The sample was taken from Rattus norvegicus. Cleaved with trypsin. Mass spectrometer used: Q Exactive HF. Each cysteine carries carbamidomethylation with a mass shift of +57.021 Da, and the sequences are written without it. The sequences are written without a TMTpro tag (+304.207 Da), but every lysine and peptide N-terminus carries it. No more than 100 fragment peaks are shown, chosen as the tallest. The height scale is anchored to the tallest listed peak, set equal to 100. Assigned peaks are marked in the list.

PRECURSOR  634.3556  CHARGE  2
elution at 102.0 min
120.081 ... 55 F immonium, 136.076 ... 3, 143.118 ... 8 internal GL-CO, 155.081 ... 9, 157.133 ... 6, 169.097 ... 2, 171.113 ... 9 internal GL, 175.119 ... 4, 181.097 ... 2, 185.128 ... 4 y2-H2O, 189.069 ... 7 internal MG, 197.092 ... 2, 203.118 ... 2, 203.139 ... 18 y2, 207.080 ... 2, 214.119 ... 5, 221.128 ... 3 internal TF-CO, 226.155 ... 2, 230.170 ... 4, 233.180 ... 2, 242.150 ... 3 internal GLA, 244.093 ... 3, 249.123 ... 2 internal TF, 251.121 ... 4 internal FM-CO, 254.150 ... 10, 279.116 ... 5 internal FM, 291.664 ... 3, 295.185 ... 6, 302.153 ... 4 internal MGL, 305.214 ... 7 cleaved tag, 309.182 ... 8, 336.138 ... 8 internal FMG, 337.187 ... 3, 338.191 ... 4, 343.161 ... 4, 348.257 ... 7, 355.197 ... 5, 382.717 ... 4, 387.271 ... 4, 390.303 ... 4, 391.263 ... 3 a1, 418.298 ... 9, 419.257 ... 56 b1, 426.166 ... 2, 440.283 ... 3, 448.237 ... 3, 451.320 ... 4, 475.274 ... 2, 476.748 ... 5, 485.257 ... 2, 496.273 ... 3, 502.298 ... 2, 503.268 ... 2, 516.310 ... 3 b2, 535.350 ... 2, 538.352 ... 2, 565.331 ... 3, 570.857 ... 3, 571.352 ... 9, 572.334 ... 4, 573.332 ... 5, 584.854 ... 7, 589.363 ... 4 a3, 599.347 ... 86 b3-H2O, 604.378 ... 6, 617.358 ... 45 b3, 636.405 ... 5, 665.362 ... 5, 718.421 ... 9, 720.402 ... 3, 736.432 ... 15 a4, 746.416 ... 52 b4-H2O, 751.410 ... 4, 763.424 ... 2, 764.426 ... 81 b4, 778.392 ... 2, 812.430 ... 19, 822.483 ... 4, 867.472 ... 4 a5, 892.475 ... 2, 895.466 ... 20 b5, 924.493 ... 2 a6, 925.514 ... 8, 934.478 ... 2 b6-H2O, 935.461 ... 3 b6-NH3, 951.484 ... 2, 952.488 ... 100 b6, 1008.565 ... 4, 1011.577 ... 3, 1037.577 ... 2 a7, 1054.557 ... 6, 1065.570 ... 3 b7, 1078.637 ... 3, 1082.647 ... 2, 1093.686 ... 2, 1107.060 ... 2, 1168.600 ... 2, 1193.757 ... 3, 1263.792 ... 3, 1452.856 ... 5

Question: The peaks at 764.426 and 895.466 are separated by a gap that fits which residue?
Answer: The spacing of 131.040 matches methionine (M), whose residue mass is 131.040.

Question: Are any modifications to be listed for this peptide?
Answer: The answer is no.

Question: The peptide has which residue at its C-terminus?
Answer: Leucine or isoleucine, written L/I.

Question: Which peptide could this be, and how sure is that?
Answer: NPTFMGLAL (very high, 99%)

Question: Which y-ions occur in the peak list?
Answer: y2.

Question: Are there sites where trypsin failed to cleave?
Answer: Missed cleavages: none.

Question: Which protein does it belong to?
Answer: AP-2 complex subunit alpha-2 (Ap2a2, P18484), residues 124 to 132.